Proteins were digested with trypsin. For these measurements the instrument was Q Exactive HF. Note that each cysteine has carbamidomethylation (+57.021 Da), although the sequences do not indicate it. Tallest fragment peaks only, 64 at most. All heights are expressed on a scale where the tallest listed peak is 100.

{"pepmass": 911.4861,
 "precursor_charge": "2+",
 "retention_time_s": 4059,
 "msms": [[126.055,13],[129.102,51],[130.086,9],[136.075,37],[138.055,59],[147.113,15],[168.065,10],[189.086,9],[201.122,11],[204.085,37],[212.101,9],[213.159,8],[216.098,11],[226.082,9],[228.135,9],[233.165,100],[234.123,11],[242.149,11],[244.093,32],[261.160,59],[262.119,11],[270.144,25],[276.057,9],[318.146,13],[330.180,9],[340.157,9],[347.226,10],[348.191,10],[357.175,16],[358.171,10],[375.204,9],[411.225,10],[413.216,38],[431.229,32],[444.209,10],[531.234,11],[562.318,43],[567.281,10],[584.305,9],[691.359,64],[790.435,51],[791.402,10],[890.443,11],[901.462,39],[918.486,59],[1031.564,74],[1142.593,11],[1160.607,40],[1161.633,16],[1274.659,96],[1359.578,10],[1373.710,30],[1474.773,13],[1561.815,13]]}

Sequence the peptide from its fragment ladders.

The precursor ion at m/z 911.4861 carries charge 2+, so its neutral mass is 1820.958 Da.

y fragments, read from the C-terminus, starting with one water and one proton (19.018):
y1 147.113: +128.095 = K
y3 347.226: +200.113 = a gap that may be L/I + S, or T + V (this step gives no order)
y5 562.318: +215.092 = a gap that may be N + T, or Q + S (this step gives no order)
y6 691.359: +129.041 = E
y7 790.435: +99.076 = V
y8 918.486: +128.051 = Q
y9 1031.564: +113.078 = L/I
y10 1160.607: +129.043 = E
y11 1274.659: +114.052 = N
y12 1373.710: +99.051 = V
y13 1474.773: +101.063 = T
y14 1561.815: +87.042 = S
From: last y ion; to: whole peptide (MH+); difference: 260.15 = a gap that may be F + L/I (this step gives no order)

b series, N-terminal end first, starting from the mass of a proton (1.007):
b2 261.160: +260.153 = a gap that may be F + L/I (this step gives no order)
b3 348.191: +87.031 = S
b(n) 791.402: +443.211 = a gap, left open

So far the sequence reads [gap 260.153]STVNELQVE[gap 215.092][gap 200.113]K, with masses in place of the unread parts. L = Leu or Ile.

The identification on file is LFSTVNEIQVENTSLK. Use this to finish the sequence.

LF weighs 260.152, for the gap of 260.153.
NT weighs 215.091, for the gap of 215.092.
SL weighs 200.116, for the gap of 200.113.
Its calculated mass is 1820.952 Da, and the precursor gives 1820.958.

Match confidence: 99%
Identified fragments: 147.113 y1, 347.226 y3, 562.318 y5, 691.359 y6, 790.435 y7, 918.486 y8, 1031.564 y9, 1160.607 y10, 1274.659 y11, 1373.710 y12, 1474.773 y13, 1561.815 y14, 261.160 b2, 348.191 b3, 791.402 b7, 129.102 y1-H2O, 130.086 y1-NH3, 901.462 y8-NH3, 1142.593 y10-H2O, 330.180 b3-H2O, 431.229 b4-H2O, 233.165 a2, 189.086 internal-ST, 201.122 internal-TV, 216.098 internal-NT, 226.082 internal-NE-H2O, 228.135 internal-QV, 242.149 internal-IQ, 244.093 internal-NE, 357.175 internal-NEI, 444.209 internal-TVNE